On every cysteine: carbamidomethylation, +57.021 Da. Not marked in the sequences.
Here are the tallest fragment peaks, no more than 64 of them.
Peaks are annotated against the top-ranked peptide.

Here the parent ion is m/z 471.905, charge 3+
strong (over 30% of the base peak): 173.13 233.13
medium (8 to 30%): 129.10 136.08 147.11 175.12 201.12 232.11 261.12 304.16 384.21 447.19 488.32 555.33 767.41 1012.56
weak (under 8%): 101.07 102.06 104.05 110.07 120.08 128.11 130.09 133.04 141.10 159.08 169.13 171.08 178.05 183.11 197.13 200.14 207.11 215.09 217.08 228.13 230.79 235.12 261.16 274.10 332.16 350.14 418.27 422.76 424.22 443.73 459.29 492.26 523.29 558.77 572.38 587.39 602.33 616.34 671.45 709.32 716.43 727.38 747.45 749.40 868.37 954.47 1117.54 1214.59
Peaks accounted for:
  173.13 a2
  233.13 int. PY-CO
  767.41 y7
  201.12 b2
  261.12 int. PY
  129.10 y1-H2O
  136.08 imm Y
  447.19 int. PYAD
  147.11 y1
  384.21 y7 2+
  555.33 y5
  110.07 imm H
  130.09 y1-NH3
  183.11 b2-H2O
  749.40 y7-H2O
  332.16 int. PYA
  169.13 int. VP-CO
  159.08 int. AS
  558.77 y10 2+
  197.13 int. VP
  418.27 y4
  350.14 int. YAD
Possible peptides:
#1 TVPYADPDHASLK	confident
Modified residues: none
Molecular formula: C63H96N16O21
Matched intensity: 60%
Bond coverage: 6 of 12
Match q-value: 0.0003
Protein's organism: Mus musculus
Observed mass: 1412.693 Da
Order not fixed by the main ion series: T1-V2, Y4-D6, P7-D8, A10-L12

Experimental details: Source organism: Mus musculus. Protein cleavage by trypsin. The instrument used was Q Exactive HF. The software merged each recognised isotope cluster into one peak at charge 1.